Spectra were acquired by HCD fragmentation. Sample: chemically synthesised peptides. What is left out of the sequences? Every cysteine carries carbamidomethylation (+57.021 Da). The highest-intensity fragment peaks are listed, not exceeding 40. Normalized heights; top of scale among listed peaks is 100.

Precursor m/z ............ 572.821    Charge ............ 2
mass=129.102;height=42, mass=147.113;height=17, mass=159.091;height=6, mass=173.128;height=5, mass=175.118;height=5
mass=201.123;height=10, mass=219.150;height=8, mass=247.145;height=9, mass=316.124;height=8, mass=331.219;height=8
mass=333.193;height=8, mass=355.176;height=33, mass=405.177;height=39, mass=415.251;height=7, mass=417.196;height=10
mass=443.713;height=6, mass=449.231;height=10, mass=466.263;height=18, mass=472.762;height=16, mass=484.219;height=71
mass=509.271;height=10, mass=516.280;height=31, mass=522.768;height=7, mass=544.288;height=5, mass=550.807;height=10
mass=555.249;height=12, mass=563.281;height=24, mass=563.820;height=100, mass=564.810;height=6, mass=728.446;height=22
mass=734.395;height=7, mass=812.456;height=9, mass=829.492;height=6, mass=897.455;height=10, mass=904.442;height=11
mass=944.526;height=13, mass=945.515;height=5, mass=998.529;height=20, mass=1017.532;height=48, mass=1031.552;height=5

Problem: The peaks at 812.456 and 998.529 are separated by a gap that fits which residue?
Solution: The distance between the peaks is 186.073, which fits the residue mass of tryptophan (W), 186.079.

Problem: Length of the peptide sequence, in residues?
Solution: Residue count: 10.

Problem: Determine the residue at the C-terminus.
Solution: Lysine, written K.

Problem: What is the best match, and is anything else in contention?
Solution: LSDTPKGLWK (very strong, 99%)

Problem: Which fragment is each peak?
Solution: 129.102 y1-H2O, 147.113 y1, 159.091 immonium W, 173.128 a2, 201.123 b2, 333.193 y2, 415.251 y7++, 417.196 b4, 472.762 y8++, 516.280 y9++, 563.820 precursor-H2O++, 728.446 y6, 812.456 b8, 829.492 y7, 944.526 y8, 998.529 b9, 1031.552 y9

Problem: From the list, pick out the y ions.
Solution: y1, y2, y6, y7, y8 and y9.

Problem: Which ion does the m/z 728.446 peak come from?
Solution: Assignment for m/z 728.446: y6, i.e. the last 6 residues (PKGLWK), charge 1+.

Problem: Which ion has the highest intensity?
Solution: The peak at m/z 563.820 is the ion precursor-H2O++, which here means the whole peptide after loss of water.